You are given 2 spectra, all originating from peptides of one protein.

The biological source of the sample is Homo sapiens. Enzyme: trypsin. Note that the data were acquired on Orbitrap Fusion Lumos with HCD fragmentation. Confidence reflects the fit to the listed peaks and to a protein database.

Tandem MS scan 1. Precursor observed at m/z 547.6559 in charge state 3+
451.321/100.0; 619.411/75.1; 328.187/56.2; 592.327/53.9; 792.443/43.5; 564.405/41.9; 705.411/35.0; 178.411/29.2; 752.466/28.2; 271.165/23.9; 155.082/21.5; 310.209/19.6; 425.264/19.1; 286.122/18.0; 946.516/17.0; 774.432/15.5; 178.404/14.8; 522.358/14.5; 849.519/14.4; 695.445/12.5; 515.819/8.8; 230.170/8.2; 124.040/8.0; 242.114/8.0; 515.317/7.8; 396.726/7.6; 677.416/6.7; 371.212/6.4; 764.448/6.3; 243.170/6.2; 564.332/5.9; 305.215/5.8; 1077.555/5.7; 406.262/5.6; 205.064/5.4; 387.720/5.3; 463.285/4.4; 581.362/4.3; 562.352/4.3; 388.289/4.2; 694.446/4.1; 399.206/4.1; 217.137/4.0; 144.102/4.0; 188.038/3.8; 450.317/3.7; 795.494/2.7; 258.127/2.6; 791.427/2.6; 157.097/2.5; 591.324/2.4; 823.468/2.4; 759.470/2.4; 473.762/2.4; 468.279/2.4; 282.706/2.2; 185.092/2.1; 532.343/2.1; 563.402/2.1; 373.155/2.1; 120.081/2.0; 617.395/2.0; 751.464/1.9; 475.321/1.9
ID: (+304.21)-TGEISPGMIK(+304.21)
Chance of being right: 0.99
Close rivals: n/a
Fragment assignments:
155.082 int. PG
157.097 int. SP-CO
185.092 int. SP
242.114 int. SPG
282.706 y2++
286.122 int. PGM
305.215 tag ion
373.155 int. SPGM
399.206 int. PGMI
406.262 b1
425.264 y5++
451.321 y1
463.285 b2
564.332 a3
564.405 y2
592.327 b3
677.416 a4
695.445 y3
705.411 b4
752.466 y4
764.448 a5
774.432 b5-H2O
792.443 b5
849.519 y5
946.516 b7
1077.555 b8

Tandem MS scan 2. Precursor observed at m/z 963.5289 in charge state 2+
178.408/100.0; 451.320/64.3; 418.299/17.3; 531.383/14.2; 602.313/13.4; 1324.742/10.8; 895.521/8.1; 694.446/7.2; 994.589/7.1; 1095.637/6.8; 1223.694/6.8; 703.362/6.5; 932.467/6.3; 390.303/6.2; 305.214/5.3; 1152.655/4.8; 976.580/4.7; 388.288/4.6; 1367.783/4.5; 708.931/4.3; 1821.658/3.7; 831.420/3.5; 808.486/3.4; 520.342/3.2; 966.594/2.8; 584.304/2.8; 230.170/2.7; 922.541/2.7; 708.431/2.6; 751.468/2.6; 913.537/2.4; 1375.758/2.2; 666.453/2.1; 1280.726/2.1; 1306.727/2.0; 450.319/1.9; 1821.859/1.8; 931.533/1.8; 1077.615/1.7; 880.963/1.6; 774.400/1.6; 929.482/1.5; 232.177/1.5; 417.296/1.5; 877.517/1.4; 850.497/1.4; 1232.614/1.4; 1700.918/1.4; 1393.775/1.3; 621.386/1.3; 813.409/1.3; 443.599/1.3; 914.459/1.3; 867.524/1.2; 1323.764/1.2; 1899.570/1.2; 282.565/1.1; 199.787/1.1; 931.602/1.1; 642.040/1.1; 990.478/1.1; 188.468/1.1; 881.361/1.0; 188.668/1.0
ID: (+304.21)-IIYGGSVTGATC(+47.98)K(+304.21)
Chance of being right: 0.90
Close rivals: n/a
Fragment assignments:
305.214 tag ion
390.303 a1
418.299 b1
451.320 y1
531.383 b2
584.304 y2-H2O
602.313 y2
666.453 a3
694.446 b3
703.362 y3
751.468 b4
774.400 y4
808.486 b5
813.409 y5-H2O
831.420 y5
867.524 a6
877.517 b6-H2O
895.521 b6
914.459 y6-H2O
932.467 y6
966.594 a7
976.580 b7-H2O
994.589 b7
1095.637 b8
1152.655 b9
1223.694 b10
1232.614 y10
1306.727 b11-H2O
1324.742 b11

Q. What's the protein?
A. Triosephosphate isomerase (TPI1, P60174).

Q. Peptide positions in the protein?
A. TGEISPGMIK (76-85), IIYGGSVTGATCK (207-219).

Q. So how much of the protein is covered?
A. The peptides cover 23 of the 249 residues, i.e. 9%.